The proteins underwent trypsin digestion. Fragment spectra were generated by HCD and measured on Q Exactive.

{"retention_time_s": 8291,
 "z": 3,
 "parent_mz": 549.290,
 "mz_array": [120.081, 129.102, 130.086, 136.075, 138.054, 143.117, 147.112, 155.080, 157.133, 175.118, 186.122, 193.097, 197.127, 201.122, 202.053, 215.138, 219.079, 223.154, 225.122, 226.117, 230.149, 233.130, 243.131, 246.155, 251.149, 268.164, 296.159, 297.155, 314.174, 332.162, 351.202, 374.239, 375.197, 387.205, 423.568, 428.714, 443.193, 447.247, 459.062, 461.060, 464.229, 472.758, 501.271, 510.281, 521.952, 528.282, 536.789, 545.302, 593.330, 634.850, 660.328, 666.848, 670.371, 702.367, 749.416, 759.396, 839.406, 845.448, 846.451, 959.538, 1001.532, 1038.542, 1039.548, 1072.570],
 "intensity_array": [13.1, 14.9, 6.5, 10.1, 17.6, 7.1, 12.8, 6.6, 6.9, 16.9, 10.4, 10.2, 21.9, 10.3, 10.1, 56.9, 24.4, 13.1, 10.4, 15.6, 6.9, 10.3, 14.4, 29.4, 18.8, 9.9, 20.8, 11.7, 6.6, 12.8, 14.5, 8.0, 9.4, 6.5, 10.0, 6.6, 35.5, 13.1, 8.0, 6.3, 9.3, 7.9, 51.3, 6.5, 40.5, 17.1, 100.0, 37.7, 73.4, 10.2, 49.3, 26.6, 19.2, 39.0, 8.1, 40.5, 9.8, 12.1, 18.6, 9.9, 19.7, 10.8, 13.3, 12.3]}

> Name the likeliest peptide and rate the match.
ELAM(+15.99)IAGK(+57.02)VDGLEAR (0.90)

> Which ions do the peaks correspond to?
175.118 y1, 215.138 a2, 219.079 internal AM(+15.99), 225.122 b2-H2O, 243.131 b2, 246.155 y2, 296.159 b3-H2O, 332.162 internal LAM(+15.99), 375.197 y3, 443.193 b4-H2O, 472.758 y8++, 501.271 y9++, 536.789 y10++, 545.302 y5, 593.330 y11++, 634.850 y12-CH4SO++, 660.328 y6, 666.848 y12++, 670.371 y13-CH4SO++, 702.367 y13++, 759.396 y7, 1001.532 y9, 1072.570 y10

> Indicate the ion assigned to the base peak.
m/z 536.789: y10++, the last 10 residues (AGKVDGLEAR), charge 2+.

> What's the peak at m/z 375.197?
The ion observed at m/z 375.197 is y3. It represents the last 3 residues (EAR), charge 1+.